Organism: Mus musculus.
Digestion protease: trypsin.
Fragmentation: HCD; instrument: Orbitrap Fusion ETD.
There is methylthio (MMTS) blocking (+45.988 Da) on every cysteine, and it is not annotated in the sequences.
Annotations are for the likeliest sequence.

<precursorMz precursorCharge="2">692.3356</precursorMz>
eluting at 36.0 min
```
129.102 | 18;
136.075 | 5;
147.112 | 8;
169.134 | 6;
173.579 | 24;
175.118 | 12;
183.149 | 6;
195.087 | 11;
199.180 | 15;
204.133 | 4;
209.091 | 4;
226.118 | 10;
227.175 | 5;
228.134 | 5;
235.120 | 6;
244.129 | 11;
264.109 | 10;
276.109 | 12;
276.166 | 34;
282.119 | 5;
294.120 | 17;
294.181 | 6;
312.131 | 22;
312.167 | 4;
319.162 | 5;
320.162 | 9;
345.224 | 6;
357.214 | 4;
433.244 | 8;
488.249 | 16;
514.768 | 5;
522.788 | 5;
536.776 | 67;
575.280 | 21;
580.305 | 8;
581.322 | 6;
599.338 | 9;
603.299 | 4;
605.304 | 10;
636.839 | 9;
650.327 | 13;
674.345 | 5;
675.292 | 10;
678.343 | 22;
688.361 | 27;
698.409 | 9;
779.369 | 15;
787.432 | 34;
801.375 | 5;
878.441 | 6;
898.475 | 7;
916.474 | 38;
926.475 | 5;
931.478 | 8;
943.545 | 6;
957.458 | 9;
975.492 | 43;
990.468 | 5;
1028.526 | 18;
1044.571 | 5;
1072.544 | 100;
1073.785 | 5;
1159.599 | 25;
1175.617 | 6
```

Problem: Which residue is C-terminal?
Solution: Arginine, R.

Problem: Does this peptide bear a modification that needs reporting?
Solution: No, nothing to report.

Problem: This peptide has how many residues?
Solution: Residue count: 13.

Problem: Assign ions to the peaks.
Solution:
mz,ion
175.118,y1
650.327,y6
779.369,y7
878.441,y8
975.492,y9
488.249,y9^2
1072.544,y10
536.776,y10^2
312.131,b3
605.304,b6
294.120,b3-H2O
294.181,internal PPV
136.075,immonium Y

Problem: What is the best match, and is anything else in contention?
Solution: SSHPPVEGSYAPR, 99%

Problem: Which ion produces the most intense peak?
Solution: The peak at m/z 1072.544 is y10: the last 10 residues (PPVEGSYAPR), charge 1+.

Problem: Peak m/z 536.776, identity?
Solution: The ion at m/z 536.776 is y10^2, corresponding to the last 10 residues (PPVEGSYAPR), charge 2+.

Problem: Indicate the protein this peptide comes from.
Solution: Staphylococcal nuclease domain-containing protein 1 (Snd1, Q78PY7), residues 719 to 731.

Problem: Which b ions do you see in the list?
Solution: b3 and b6.